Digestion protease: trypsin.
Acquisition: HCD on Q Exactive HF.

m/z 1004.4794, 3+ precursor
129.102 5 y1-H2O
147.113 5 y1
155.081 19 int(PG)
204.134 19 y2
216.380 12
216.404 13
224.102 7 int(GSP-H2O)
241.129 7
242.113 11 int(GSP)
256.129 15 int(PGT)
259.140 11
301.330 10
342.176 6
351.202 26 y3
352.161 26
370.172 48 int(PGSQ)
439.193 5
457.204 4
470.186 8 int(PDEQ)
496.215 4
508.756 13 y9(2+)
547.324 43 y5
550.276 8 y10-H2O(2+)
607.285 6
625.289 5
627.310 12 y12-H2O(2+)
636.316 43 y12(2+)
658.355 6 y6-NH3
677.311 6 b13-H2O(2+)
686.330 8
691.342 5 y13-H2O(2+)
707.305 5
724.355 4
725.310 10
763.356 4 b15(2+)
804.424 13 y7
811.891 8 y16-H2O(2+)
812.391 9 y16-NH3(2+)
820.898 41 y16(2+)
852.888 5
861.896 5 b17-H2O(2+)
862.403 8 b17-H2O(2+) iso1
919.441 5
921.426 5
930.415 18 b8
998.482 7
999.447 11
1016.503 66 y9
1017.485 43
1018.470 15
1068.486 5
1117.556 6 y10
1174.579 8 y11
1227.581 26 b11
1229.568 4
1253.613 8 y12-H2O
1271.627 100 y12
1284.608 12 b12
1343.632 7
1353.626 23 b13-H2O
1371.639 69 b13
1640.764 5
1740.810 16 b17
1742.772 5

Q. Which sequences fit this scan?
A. EESLAREDSPLGSPGSQPGTPDEQPVFGK (99%)